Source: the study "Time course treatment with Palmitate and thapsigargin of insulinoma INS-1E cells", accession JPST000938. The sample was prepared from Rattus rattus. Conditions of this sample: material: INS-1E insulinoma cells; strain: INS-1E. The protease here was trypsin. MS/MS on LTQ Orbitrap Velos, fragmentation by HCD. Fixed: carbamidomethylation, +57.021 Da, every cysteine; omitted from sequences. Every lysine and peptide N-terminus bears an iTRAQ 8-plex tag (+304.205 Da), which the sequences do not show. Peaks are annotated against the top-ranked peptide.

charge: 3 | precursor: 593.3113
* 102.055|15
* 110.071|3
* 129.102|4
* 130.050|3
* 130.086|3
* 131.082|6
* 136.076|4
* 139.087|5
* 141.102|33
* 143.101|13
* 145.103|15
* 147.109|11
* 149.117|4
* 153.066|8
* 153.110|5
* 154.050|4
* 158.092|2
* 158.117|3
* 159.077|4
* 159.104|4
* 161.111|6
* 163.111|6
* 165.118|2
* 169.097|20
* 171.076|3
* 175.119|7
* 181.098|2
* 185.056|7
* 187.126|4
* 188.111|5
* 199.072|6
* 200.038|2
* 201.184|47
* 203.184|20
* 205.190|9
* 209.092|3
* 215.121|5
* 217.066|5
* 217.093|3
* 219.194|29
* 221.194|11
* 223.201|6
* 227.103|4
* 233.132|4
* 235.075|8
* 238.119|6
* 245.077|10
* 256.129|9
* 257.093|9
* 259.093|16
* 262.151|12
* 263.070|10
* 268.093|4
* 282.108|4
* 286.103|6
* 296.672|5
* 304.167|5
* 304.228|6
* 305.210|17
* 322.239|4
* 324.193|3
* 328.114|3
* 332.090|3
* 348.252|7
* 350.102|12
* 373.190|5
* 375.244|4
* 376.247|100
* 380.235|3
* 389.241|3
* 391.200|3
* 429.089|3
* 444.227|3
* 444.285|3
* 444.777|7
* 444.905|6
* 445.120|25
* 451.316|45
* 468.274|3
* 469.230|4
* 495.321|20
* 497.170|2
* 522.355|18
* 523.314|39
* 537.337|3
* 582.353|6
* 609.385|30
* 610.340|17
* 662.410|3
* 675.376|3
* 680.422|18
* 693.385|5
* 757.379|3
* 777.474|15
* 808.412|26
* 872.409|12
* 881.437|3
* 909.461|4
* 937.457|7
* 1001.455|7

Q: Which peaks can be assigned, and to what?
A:
451.32: y1 +K
522.36: y2 +A
609.39: y3 +S
680.42: y4 +A
777.47: y5 +P
389.24: y5^2
376.25: b1 +A
523.31: b2 +F
610.34: b3 +S
757.38: b4 +M[+15.9949]
872.41: b5 +D
1001.46: b6 +E
662.41: y4-H2O
380.24: y5-H2O^2
693.39: b4-CH4SO
808.41: b5-CH4SO
937.46: b6-CH4SO
348.25: a1
495.32: a2
582.35: a3
238.12: internal PAS-H2O
256.13: internal PAS
332.09: internal SM[+15.9949]D-H2O
350.10: internal SM[+15.9949]D
497.17: internal FSM[+15.9949]D
102.06: immonium E
305.21: whole tag

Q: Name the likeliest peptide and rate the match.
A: AFSM[+15.9949]DEPASAK - 99%

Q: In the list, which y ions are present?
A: y1, y2, y3, y4 and y5.

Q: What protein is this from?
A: G-protein coupled receptor family C group 5 member C (Gprc5c, Q3KRC4, Rattus norvegicus), residues 341 to 351.

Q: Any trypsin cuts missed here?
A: None present.